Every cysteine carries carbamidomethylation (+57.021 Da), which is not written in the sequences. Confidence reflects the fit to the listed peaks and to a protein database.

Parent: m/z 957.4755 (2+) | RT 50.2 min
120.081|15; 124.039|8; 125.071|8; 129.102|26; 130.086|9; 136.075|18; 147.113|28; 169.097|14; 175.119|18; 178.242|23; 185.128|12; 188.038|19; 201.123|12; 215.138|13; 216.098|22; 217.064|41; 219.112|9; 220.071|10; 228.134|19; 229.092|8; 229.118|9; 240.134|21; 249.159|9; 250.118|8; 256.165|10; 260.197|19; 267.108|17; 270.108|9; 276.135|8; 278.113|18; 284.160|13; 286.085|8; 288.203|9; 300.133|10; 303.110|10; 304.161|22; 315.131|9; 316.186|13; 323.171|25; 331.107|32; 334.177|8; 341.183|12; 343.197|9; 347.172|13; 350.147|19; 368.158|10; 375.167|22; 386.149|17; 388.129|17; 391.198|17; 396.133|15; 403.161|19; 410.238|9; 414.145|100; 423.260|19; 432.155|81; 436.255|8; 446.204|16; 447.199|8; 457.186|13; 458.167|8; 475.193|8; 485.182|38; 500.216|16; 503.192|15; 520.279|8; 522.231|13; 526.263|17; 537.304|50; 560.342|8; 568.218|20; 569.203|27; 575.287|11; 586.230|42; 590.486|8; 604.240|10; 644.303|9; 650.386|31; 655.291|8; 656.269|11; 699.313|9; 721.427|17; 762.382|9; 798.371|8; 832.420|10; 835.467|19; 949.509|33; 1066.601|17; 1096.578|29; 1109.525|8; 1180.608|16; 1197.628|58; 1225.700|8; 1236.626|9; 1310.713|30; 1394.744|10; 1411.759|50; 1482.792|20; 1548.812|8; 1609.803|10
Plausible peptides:
- [Formyl]-GMNTATLTFNNALNYLK | 0.85
PTMs: formylation on the N-terminus
Chemical formula: C84H132N22O27S
Monoisotopic mass: 1912.9353 Da
Matched intensity: 59%
Bond coverage: 15 of 16
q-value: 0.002
Measured neutral mass: 1912.936 Da
Order not shown by the fragments: G1-M2
Fragment ions:
- imm. F, 120.081
- y1-H2O, 129.102
- y1-NH3, 130.086
- imm. Y, 136.075
- y1, 147.113
- internal-AL, 185.128
- internal-TL, 215.138
- internal-NT, 216.098
- b2, 217.064
- internal-LN, 228.134
- internal-NN, 229.092
- internal-NY-CO, 250.118
- y2, 260.197
- internal-NY, 278.113
- internal-NNA, 300.133
- a3, 303.110
- internal-TLT, 316.186
- b3, 331.107
- internal-LNY, 391.198
- b4-H2O, 414.145
- y3, 423.260
- b4, 432.155
- internal-FNNA, 447.199
- a5, 475.193
- b5-H2O, 485.182
- b5, 503.192
- y4-NH3, 520.279
- y4, 537.304
- b6-H2O, 586.230
- b6, 604.240
- y5, 650.386
- b7-H2O, 699.313
- y6, 721.427
- y7, 835.467
- y8, 949.509
- y9, 1096.578
- y10-NH3, 1180.608
- y10, 1197.628
- y11, 1310.713
- y12-NH3, 1394.744
- y12, 1411.759
- y13, 1482.792

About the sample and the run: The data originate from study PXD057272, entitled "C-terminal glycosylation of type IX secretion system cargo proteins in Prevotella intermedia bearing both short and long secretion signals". The sample was obtained from Prevotella intermedia ATCC 25611 = DSM 20706. Conditions of this sample: strain: ATCC 25611; medium: brain-heart infusion and tryptic soy broth with hemin, vitamin K and cysteine; time: 24 h growth. Protease for the digest: trypsin. The measurements were made on Orbitrap Fusion Lumos.